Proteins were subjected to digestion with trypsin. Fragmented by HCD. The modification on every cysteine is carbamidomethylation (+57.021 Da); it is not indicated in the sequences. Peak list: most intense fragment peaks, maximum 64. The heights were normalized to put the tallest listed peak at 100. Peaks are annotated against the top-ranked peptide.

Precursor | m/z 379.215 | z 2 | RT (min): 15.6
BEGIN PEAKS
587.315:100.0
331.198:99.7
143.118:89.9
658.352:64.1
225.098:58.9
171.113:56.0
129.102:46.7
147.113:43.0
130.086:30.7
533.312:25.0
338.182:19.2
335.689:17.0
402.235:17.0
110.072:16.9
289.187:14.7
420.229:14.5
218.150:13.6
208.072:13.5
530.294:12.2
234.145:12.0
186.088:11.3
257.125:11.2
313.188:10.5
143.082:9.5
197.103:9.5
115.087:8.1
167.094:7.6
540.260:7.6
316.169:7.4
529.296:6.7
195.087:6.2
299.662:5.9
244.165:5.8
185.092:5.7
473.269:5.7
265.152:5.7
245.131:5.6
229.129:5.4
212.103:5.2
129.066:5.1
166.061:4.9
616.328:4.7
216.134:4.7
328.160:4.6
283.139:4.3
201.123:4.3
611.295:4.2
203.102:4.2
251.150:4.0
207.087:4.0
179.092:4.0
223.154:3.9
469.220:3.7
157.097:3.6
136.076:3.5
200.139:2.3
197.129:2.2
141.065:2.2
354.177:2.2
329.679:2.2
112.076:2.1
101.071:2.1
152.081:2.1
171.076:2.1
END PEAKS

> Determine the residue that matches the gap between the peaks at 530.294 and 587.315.
gap=57.021; residue=glycine (G); residue mass=57.021

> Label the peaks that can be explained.
  101.071 internal AG-CO
  115.087 internal AA-CO
  129.066 internal AG
  129.102 y1-H2O
  130.086 y1-NH3
  143.082 internal AA
  143.118 a2
  147.113 y1
  157.097 internal PS-CO
  171.113 b2
  185.092 internal PS
  186.088 internal AGG
  200.139 a3
  216.134 y2-H2O
  234.145 y2
  257.125 internal AGGA
  313.188 y3-H2O
  329.679 y8^2+
  331.198 y3
  338.182 b5-H2O
  402.235 y4
  473.269 y5
  530.294 y6
  587.315 y7
  658.352 y8

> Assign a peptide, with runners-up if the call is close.
VAGGAAPSK - near certain

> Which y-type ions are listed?
y1, y2, y3, y4, y5, y6, y7 and y8.

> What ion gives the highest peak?
The peak at m/z 587.315 belongs to y7, i.e. the last 7 residues (GGAAPSK), charge 1+.